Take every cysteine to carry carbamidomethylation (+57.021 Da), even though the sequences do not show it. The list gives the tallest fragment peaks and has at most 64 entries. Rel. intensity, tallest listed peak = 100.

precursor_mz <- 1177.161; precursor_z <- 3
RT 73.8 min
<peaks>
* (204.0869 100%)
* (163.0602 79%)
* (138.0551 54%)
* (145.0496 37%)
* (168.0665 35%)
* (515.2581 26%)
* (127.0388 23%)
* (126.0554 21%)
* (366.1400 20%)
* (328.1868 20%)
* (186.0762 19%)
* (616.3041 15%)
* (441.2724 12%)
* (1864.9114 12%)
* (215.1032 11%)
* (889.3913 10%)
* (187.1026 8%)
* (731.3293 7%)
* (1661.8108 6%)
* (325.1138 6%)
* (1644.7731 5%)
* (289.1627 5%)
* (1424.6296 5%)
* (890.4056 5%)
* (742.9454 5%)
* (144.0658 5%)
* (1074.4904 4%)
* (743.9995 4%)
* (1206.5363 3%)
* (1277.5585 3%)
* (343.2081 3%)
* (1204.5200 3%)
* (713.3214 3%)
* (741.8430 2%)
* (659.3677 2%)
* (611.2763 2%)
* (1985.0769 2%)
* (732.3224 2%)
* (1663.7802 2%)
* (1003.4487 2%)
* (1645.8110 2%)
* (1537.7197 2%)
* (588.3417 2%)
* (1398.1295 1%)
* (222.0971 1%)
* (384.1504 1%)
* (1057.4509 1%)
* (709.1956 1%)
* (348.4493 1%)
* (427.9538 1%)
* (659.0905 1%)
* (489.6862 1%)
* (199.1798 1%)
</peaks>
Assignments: 138.0551 -> oxonium HexNAc fragment, 144.0658 -> oxonium HexNAc fragment, 168.0665 -> oxonium HexNAc-2H2O, 186.0762 -> oxonium HexNAc-H2O, 204.0869 -> oxonium HexNAc, 215.1032 -> b2, 289.1627 -> y2, 328.1868 -> b3, 366.1400 -> oxonium HexHexNAc, 441.2724 -> b4, 515.2581 -> y4, 588.3417 -> b5, 611.2763 -> y11²⁺, 616.3041 -> y5, 659.3677 -> b6, 713.3214 -> y6-H2O, 731.3293 -> y6, 889.3913 -> y8, 1003.4487 -> y9, 1057.4509 -> y10-NH3, 1074.4904 -> y10, 1204.5200 -> y11-NH3, 1277.5585 -> Y5²⁺, 1661.8108 -> Y0, 1864.9114 -> Y1
Candidate sequences:
  DVIIFANGTDTPENR, glycosylated (about 1867 Da of glycan, composition uncertain), taking the precursor as the M+1 isotope peak, very likely
Precursor neutral mass: 3528.461 Da

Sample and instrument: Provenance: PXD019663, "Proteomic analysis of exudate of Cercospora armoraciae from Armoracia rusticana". The biological material was derived from Cercospora armoraciae. Recorded for this sample: material: hyphal exudate droplets; medium: potato dextrose agar; time: 20 days growth. The protease here was trypsin. The mass spectrometer was Orbitrap Fusion Lumos.